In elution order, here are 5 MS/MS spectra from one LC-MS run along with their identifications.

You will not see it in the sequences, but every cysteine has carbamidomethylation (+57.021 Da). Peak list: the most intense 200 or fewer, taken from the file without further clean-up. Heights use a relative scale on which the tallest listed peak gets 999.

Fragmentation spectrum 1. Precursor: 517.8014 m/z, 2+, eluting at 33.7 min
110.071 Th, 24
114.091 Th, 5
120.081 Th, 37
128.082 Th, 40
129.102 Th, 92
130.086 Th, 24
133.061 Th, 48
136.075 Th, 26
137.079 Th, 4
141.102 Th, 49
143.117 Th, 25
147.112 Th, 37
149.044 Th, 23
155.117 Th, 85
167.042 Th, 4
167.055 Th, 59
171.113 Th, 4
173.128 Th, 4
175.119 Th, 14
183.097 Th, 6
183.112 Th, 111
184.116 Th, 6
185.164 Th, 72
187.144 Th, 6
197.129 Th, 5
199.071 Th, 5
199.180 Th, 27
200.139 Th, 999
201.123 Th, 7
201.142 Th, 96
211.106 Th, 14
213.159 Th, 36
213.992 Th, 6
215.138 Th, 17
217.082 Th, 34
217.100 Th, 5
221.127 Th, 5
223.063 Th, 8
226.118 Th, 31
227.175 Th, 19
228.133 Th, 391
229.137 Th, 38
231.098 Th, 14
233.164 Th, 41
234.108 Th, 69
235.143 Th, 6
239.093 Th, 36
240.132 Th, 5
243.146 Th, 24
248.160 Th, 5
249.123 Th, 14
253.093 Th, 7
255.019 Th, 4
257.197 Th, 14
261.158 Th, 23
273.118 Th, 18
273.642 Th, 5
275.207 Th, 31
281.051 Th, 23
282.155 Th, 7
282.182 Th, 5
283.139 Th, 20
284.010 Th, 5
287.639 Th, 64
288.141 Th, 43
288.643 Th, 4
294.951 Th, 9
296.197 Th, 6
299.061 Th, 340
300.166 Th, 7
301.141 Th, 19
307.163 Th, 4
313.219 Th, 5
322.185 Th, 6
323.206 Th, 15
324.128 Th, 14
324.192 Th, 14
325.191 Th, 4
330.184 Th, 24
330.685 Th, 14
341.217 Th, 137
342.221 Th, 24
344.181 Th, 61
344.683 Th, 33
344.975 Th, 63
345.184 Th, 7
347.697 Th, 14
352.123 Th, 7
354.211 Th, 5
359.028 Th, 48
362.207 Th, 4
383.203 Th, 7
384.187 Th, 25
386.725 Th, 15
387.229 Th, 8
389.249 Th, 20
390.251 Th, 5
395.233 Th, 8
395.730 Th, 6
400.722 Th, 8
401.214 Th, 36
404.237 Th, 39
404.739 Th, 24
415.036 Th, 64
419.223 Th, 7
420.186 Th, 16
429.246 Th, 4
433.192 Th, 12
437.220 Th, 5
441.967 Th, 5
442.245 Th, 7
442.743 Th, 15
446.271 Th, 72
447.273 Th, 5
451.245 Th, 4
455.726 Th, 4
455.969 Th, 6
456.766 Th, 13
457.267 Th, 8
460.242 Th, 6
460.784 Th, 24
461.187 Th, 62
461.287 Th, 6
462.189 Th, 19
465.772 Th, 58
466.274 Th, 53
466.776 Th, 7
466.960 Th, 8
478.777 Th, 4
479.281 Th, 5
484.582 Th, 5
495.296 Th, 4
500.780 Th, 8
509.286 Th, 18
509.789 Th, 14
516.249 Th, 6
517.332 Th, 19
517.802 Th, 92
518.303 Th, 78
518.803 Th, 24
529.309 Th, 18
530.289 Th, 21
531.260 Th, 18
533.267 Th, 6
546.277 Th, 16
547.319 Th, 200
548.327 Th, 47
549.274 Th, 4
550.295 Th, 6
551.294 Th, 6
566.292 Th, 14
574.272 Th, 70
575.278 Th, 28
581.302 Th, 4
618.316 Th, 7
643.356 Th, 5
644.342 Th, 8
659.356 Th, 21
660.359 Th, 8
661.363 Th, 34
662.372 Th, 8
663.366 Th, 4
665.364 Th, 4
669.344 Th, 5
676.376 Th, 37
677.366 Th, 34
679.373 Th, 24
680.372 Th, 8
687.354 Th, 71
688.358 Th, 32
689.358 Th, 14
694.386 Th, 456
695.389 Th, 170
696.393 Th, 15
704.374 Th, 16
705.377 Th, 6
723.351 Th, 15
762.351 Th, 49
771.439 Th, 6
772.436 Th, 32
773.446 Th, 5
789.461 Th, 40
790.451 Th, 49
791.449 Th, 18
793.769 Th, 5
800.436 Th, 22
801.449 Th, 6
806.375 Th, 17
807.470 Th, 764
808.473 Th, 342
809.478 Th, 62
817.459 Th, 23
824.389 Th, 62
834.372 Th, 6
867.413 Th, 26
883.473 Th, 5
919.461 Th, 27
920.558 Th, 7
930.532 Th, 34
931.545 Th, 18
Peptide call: NILFTGNKK (confidence 99%)
Elemental formula: C47H79N13O13; Share of listed intensity explained: 62%
Peak labels: imm. F at 120.08, y1-H2O at 129.10, y1-NH3 at 130.09, y1 at 147.11, internal IL-CO at 199.18, a2 at 200.14, a2 isotope at 201.14, b2-NH3 at 211.11, internal FT-CO at 221.13, internal IL at 227.18, b2 at 228.13, b2 isotope at 229.14, internal LF-CO at 233.16, internal NK at 243.15, internal FT at 249.12, y2-H2O at 257.20, internal LF at 261.16, internal TGN at 273.12, y2 at 275.21, internal GNK at 300.17, a3 at 313.22, b3-H2O at 323.21, b3-NH3 at 324.19, b3 at 341.22, b3 isotope at 342.22, y6++ at 347.70, internal LFT at 362.21, y3 at 389.25, y3 isotope at 390.25, y7-H2O++ at 395.23, internal TGNK at 401.21, y7++ at 404.24, y7++ isotope at 404.74, internal FTGN at 420.19, y4-NH3 at 429.25, y4 at 446.27, y4 isotope at 447.27, y8++ at 460.78, y8++ isotope at 461.29, parent-NH3++ at 509.29, parent-NH3++ isotope at 509.79, parent++ at 517.80, parent++ isotope at 518.30, parent++ 2nd isotope at 518.80, y5-H2O at 529.31, y5-NH3 at 530.29, y5 at 547.32, y5 isotope at 548.33, y6-H2O at 676.38, y6-NH3 at 677.37, y6 at 694.39, y6 isotope at 695.39, y6 2nd isotope at 696.39, y7-H2O at 789.46, y7-NH3 at 790.45, y7-NH3 isotope at 791.45, y7 at 807.47, y7 isotope at 808.47, y7 2nd isotope at 809.48, y8 at 920.56

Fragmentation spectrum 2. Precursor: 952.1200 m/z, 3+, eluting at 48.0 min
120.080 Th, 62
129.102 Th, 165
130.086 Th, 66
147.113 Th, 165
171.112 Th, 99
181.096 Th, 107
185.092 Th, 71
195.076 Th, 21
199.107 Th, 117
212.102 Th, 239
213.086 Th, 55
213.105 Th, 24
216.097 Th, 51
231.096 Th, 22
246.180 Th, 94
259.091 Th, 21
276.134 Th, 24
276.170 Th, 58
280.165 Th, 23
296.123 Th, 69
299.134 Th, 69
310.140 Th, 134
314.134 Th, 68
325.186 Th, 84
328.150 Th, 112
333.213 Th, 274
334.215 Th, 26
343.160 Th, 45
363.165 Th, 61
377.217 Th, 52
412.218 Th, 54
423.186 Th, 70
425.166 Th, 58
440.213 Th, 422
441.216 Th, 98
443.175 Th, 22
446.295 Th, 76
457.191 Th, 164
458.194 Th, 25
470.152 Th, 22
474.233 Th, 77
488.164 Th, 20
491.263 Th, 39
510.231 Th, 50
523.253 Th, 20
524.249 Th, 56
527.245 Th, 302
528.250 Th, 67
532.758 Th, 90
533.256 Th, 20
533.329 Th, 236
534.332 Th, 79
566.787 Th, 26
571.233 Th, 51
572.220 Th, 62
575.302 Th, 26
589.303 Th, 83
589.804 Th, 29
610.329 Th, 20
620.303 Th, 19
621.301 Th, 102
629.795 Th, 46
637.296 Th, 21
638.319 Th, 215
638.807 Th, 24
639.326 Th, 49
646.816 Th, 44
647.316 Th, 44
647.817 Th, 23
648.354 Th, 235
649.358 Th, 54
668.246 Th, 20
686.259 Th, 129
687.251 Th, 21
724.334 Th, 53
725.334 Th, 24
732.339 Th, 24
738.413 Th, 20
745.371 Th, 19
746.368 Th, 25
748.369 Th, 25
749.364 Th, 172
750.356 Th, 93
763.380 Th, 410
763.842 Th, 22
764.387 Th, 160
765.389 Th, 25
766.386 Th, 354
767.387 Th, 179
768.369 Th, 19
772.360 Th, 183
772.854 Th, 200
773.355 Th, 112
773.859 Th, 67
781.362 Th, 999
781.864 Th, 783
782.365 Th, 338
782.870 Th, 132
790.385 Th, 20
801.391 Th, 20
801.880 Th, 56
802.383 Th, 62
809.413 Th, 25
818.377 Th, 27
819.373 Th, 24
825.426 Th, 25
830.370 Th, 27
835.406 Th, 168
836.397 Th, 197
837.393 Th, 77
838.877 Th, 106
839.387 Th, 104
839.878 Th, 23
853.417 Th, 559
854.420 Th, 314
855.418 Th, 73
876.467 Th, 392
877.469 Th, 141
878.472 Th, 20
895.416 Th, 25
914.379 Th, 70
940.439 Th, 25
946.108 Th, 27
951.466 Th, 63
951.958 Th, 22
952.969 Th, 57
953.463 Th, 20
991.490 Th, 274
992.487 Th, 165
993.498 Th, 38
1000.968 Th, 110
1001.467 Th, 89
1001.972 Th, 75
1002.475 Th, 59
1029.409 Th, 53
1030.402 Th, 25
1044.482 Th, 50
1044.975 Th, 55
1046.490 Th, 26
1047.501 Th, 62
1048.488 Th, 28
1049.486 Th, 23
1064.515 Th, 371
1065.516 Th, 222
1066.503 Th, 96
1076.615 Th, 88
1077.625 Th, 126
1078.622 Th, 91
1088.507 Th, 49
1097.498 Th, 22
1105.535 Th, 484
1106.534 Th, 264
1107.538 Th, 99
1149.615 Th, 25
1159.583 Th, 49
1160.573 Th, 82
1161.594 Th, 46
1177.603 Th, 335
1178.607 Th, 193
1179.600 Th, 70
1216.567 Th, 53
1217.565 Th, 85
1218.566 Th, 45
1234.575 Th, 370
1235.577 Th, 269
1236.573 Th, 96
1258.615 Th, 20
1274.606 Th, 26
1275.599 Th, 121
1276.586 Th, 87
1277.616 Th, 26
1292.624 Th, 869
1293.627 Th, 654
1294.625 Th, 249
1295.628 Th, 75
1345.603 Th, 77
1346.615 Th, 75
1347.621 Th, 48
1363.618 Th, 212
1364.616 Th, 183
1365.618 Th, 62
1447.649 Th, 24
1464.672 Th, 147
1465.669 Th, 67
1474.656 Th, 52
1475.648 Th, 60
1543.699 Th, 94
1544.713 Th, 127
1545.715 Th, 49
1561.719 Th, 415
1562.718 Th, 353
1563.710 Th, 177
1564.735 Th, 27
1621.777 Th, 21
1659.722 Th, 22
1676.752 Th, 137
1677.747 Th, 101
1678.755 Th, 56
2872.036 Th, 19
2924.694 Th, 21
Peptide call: KFTNFQSPNIDPTEENDLDDSLSVK at M+1 (confidence 90%)
Elemental formula: C123H189N31O47; Share of listed intensity explained: 87%
Peak labels: imm. F at 120.08, y1-H2O at 129.10, y1-NH3 at 130.09, y1 at 147.11, internal PT-CO at 171.11, internal PT-H2O at 181.10, internal SP at 185.09, internal PT at 199.11, internal PN at 212.10, internal DP at 213.09, internal PN isotope at 213.11, internal TN at 216.10, internal TE at 231.10, y2 at 246.18, internal EE at 259.09, internal FQ at 276.13, b2 at 276.17, internal DPT-H2O at 296.12, internal SPN at 299.13, internal PTE-H2O at 310.14, internal DPT at 314.13, internal PNI at 325.19, internal PTE at 328.15, y3 at 333.21, y3 isotope at 334.22, internal NID at 343.16, internal FTN at 363.17, b3 at 377.22, internal SPNI at 412.22, internal PNID at 440.21, internal PNID isotope at 441.22, internal DPTE at 443.18, y4 at 446.30, internal PTEE at 457.19, internal PTEE isotope at 458.19, b4-NH3 at 474.23, internal EEND at 488.16, b4 at 491.26, internal FTNF at 510.23, b9-NH3++ at 524.25, b9++ at 532.76, b9++ isotope at 533.26, y5 at 533.33, y5 isotope at 534.33, internal PTEEN at 571.23, b10++ at 589.30, b10++ isotope at 589.80, b5-NH3 at 621.30, b11++ at 646.82, b11++ isotope at 647.32, b11++ 2nd isotope at 647.82, y6 at 648.35, y6 isotope at 649.36, internal PTEEND at 686.26, y7-H2O at 745.37, y7-H2O isotope at 746.37, b6-H2O at 748.37, b6-NH3 at 749.36, y7 at 763.38, y7 isotope at 764.39, y7 2nd isotope at 765.39, b6 at 766.39, b6 isotope at 767.39, y14-H2O++ at 772.36, y14-NH3++ at 772.85, y14-NH3++ isotope at 773.36, y14-NH3++ 2nd isotope at 773.86, y14++ at 781.36, y14++ isotope at 781.86, y14++ 2nd isotope at 782.37, y14++ 3rd isotope at 782.87, b14-NH3++ at 801.88, b14-NH3++ isotope at 802.38, a7 at 825.43, y15-NH3++ at 830.37, b7-H2O at 835.41, b7-NH3 at 836.40, b7-NH3 isotope at 837.39, y15++ at 838.88, b7 at 853.42, b7 isotope at 854.42, b7 2nd isotope at 855.42, y8 at 876.47, y8 isotope at 877.47, y8 2nd isotope at 878.47, y16++ at 895.42, parent-NH3+++ at 946.11, y9 at 991.49, y9 isotope at 992.49, y9 2nd isotope at 993.50, y18++ at 1000.97, y18++ isotope at 1001.47, y18++ 2nd isotope at 1001.97, y18++ 3rd isotope at 1002.48, y19++ at 1044.48, y19++ isotope at 1044.98, b9 at 1064.52, b9 isotope at 1065.52, y10-NH3 at 1088.51, y10 at 1105.54, y10 isotope at 1106.53, y10 2nd isotope at 1107.54, b10-H2O at 1159.58, b10-NH3 at 1160.57, b10 at 1177.60, b10 isotope at 1178.61, b10 2nd isotope at 1179.60, y11-H2O at 1216.57, y11-H2O isotope at 1217.57, y11-H2O 2nd isotope at 1218.57, y11 at 1234.58, y11 isotope at 1235.58, y11 2nd isotope at 1236.57, b11-H2O at 1274.61, b11-NH3 at 1275.60, b11 at 1292.62, b11 isotope at 1293.63, b11 2nd isotope at 1294.63, b11 3rd isotope at 1295.63, y12-H2O at 1345.60, y12-H2O isotope at 1346.62, y12-H2O 2nd isotope at 1347.62, y12 at 1363.62, y12 isotope at 1364.62, y12 2nd isotope at 1365.62, y13-NH3 at 1447.65, y13 at 1464.67, y13 isotope at 1465.67, y14-H2O at 1543.70, y14-H2O isotope at 1544.71, y14-H2O 2nd isotope at 1545.72, y14 at 1561.72, y14 isotope at 1562.72, y14 2nd isotope at 1563.71, y15-NH3 at 1659.72, y15 at 1676.75, y15 isotope at 1677.75, y15 2nd isotope at 1678.76

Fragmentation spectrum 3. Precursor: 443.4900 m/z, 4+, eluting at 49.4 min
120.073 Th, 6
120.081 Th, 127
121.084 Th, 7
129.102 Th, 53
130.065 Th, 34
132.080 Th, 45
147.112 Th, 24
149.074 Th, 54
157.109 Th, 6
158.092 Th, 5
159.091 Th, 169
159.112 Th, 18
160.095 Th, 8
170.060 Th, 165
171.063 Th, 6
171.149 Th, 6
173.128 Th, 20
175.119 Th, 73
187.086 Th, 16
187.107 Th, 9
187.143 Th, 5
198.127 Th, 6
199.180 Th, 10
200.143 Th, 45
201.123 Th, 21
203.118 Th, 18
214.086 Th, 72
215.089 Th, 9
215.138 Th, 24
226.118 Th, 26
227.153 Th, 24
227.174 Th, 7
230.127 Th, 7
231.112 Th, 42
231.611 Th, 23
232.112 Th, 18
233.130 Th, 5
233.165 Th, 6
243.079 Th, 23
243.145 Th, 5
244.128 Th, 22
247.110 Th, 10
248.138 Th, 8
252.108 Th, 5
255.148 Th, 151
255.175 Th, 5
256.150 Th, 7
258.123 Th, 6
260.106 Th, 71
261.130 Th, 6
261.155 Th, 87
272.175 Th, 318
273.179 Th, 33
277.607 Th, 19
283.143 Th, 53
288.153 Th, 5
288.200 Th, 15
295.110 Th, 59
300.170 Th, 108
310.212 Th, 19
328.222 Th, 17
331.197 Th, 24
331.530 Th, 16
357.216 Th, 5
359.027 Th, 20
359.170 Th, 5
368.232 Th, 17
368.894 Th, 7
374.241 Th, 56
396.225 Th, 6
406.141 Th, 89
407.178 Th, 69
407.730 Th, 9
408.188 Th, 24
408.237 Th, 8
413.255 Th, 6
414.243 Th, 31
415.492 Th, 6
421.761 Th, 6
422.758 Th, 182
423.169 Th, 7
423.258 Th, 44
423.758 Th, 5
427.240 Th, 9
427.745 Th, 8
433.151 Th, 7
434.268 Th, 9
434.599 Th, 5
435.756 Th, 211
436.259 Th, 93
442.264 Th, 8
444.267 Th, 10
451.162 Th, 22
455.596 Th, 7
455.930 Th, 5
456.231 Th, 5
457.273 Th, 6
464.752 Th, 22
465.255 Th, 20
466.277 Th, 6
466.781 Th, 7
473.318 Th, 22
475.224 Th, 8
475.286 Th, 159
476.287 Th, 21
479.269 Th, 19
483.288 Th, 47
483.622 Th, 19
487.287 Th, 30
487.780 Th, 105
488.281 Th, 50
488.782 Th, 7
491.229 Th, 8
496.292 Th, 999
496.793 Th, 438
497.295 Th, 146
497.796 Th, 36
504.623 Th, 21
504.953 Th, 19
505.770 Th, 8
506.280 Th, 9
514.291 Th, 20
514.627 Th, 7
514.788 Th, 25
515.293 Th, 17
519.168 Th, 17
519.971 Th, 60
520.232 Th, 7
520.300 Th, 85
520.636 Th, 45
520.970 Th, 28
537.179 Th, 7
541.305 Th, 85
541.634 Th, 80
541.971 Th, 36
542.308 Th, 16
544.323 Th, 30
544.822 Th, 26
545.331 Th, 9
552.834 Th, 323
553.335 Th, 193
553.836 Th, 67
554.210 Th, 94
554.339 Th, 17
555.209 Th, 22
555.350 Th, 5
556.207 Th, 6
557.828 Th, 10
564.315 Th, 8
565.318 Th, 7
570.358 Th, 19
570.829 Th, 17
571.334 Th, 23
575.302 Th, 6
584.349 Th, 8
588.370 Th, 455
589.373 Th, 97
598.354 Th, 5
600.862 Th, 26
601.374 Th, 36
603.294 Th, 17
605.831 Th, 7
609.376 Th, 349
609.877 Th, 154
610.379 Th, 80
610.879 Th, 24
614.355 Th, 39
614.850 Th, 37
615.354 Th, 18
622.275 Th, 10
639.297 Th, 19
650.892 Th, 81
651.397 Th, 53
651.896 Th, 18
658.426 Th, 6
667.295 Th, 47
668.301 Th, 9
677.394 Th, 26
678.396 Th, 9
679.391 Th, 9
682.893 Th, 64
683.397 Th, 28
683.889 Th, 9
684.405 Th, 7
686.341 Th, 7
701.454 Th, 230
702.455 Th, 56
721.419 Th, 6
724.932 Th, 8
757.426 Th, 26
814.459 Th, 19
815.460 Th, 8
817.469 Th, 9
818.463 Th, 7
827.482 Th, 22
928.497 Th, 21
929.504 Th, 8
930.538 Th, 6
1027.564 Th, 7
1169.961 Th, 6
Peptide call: MQFM(ox)LLFSRQGKLR (confidence 99%)
Elemental formula: C79H131N23O19S2; Share of listed intensity explained: 50%
Peak labels: imm. F at 120.08, imm. F isotope at 121.08, y1-H2O at 157.11, y1-NH3 at 158.09, y1 at 175.12, internal LL-CO at 199.18, internal LL at 227.17, b2-NH3 at 243.08, b2 at 260.11, y2 at 288.20, internal FM(ox) at 295.11, y8+++ at 331.20, y8+++ isotope at 331.53, y9+++ at 368.89, internal LLF at 374.24, b3 at 407.18, y7-NH3++ at 414.24, y7++ at 422.76, internal QFM(ox) at 423.17, y7++ isotope at 423.26, y7++ 2nd isotope at 423.76, y11+++ at 455.60, y11+++ isotope at 455.93, y4 at 473.32, y8-H2O++ at 487.29, y8-NH3++ at 487.78, y8-NH3++ isotope at 488.28, y8-NH3++ 2nd isotope at 488.78, y8++ at 496.29, y8++ isotope at 496.79, y8++ 2nd isotope at 497.30, y8++ 3rd isotope at 497.80, y12+++ at 504.62, y12+++ isotope at 504.95, b4-NH3 at 537.18, y9-NH3++ at 544.32, y9-NH3++ isotope at 544.82, y9++ at 552.83, y9++ isotope at 553.34, y9++ 2nd isotope at 553.84, b4 at 554.21, y9++ 3rd isotope at 554.34, b4 isotope at 555.21, b4 2nd isotope at 556.21, y5-NH3 at 584.35, y10-NH3++ at 600.86, y5 at 601.37, b5-CH4SO at 603.29, y10++ at 609.38, y10++ isotope at 609.88, y10++ 2nd isotope at 610.38, y10++ 3rd isotope at 610.88, a5 at 639.30, y11-CH4SO++ at 650.89, y11-CH4SO++ isotope at 651.40, y11-CH4SO++ 2nd isotope at 651.90, b5 at 667.30, b5 isotope at 668.30, y11++ at 682.89, y11++ isotope at 683.40, y7-NH3 at 827.48
Likely also present: VSIVNHLEFLR/3 at m/z 442.92, with b2 at 187.11, y4 at 564.32, y5 at 677.39, y6 at 814.46, y7 at 928.50, y8 at 1027.56

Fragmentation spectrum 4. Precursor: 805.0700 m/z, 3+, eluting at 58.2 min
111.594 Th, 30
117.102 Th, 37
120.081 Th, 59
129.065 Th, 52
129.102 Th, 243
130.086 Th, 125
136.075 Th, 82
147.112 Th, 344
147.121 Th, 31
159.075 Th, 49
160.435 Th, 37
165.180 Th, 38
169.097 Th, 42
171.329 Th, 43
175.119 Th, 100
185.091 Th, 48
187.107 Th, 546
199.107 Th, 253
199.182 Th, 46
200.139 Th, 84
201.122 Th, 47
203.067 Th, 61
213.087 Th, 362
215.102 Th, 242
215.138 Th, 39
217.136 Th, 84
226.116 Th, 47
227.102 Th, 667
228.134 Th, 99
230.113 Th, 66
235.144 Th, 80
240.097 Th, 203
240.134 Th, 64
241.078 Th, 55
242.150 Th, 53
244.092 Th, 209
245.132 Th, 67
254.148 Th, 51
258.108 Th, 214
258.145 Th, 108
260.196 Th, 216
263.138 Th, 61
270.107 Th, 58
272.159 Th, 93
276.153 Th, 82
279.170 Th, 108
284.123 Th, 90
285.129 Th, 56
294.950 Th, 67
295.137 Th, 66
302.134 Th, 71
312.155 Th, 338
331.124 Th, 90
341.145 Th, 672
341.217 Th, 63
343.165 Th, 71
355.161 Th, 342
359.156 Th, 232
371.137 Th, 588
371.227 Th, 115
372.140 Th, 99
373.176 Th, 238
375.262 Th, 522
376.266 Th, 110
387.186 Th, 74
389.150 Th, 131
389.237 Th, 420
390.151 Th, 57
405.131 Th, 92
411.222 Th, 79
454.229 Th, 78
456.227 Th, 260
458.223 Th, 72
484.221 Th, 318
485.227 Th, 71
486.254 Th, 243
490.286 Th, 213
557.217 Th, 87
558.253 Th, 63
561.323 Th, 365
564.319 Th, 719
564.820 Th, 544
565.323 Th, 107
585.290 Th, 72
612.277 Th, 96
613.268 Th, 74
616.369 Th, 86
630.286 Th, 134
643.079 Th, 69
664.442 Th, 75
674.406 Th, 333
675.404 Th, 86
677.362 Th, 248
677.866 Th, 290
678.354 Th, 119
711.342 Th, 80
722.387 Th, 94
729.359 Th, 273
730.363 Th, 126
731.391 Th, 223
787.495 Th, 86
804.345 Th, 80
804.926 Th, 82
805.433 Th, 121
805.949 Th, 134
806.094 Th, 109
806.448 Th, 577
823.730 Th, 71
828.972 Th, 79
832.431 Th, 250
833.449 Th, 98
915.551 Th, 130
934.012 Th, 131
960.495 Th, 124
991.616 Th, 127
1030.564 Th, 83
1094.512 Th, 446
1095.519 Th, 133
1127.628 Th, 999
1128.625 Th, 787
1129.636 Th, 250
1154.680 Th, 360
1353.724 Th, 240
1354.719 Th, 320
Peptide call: EQMIQVQDSPEPDQLLATLEK at M+1 (confidence 90%)
Elemental formula: C103H170N26O38S; Share of listed intensity explained: 50%
Peak labels: y1-H2O at 129.10, y1-NH3 at 130.09, y1 at 147.11, a2 at 230.11, b2-H2O at 240.10, b2-NH3 at 241.08, b2 at 258.11, y2-H2O at 258.15, y5-H2O++ at 272.16, y2 at 276.15, internal QDS at 331.12, internal PDQ at 341.15, internal IQV at 341.22, b3-H2O at 371.14, y3-H2O at 371.23, b3-H2O isotope at 372.14, b3 at 389.15, y3 at 389.24, b3 isotope at 390.15, internal PDQL at 454.23, b4-H2O at 484.22, b4-H2O isotope at 485.23, y4 at 490.29, y5 at 561.32, y10++ at 564.32, y10++ isotope at 564.82, y10++ 2nd isotope at 565.32, b5-H2O at 612.28, b5-NH3 at 613.27, b5 at 630.29, y6 at 674.41, y6 isotope at 675.40, y12++ at 677.36, y12++ isotope at 677.87, b6-H2O at 711.34, b6 at 729.36, b6 isotope at 730.36, y7 at 787.50, y8 at 915.55, y9 at 1030.56, y10 at 1127.63, y10 isotope at 1128.63, y10 2nd isotope at 1129.64, y12 at 1353.72, y12 isotope at 1354.72

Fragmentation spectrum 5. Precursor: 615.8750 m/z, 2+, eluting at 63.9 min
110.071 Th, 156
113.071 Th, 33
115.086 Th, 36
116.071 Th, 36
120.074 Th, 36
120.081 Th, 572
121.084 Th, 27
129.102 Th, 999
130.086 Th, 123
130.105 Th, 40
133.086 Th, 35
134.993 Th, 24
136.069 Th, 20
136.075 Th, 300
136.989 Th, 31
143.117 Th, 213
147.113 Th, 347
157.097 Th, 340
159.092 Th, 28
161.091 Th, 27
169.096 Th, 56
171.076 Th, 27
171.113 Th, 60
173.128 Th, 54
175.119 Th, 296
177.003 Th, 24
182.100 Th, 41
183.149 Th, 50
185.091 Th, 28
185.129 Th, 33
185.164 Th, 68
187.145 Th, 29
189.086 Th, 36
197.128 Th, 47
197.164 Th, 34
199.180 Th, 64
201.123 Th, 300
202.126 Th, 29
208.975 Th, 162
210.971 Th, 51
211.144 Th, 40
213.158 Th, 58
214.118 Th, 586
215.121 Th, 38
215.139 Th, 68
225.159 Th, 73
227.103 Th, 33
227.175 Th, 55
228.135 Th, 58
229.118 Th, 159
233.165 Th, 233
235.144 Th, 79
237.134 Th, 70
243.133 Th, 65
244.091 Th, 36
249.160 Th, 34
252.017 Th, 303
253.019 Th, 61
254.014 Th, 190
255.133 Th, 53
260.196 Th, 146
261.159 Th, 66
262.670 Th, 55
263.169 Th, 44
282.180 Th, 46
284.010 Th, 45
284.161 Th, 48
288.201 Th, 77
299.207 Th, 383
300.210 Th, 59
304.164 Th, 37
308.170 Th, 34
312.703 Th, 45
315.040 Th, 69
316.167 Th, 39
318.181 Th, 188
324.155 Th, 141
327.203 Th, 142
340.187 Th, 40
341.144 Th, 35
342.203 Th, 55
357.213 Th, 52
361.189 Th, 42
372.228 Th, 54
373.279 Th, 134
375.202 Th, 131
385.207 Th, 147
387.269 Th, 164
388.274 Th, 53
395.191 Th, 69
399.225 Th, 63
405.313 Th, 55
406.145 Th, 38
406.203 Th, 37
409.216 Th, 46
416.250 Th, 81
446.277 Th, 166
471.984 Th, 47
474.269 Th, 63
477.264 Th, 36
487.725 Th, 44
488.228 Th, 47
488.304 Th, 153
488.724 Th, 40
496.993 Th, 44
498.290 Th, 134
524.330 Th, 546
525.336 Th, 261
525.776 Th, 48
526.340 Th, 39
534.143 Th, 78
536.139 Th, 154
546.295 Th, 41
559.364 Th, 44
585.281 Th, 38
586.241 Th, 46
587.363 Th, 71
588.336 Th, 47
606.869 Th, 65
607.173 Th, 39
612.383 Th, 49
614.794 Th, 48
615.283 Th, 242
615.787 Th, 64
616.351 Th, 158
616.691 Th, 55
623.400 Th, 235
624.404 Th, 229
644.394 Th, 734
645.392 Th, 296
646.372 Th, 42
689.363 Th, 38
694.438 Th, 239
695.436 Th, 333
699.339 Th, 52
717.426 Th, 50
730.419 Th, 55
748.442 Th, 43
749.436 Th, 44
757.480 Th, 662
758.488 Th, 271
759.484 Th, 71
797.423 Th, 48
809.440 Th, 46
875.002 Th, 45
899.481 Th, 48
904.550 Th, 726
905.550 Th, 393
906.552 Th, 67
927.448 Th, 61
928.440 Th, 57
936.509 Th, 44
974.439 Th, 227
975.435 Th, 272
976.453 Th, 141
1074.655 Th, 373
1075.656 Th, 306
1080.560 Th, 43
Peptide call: GVGLFIGVDLIK (confidence 99%)
Elemental formula: C59H99N13O15; Share of listed intensity explained: 51%
Peak labels: imm. F at 120.08, imm. F isotope at 121.08, a2 at 129.10, y1-NH3 at 130.09, a2 isotope at 130.11, internal GL-CO at 143.12, y1 at 147.11, b2 at 157.10, internal GL at 171.11, internal LI-CO at 199.18, internal DL-CO at 201.12, internal DL-CO isotope at 202.13, b3 at 214.12, b3 isotope at 215.12, internal LI at 227.18, internal DL at 229.12, internal LF-CO at 233.17, y2 at 260.20, internal LF at 261.16, a4 at 299.21, a4 isotope at 300.21, internal GLF at 318.18, b4 at 327.20, internal DLI at 342.20, y3 at 373.28, internal IGVD at 385.21, a5 at 446.28, b5 at 474.27, y4 at 488.30, parent-H2O++ at 606.87, y6 at 644.39, y6 isotope at 645.39, y7 at 757.48, y7 isotope at 758.49, y8 at 904.55, y8 isotope at 905.55, y8 2nd isotope at 906.55, y10 at 1074.66, y10 isotope at 1075.66

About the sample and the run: The sample is from Homo sapiens. The digesting enzyme was trypsin. Frag. method: HCD.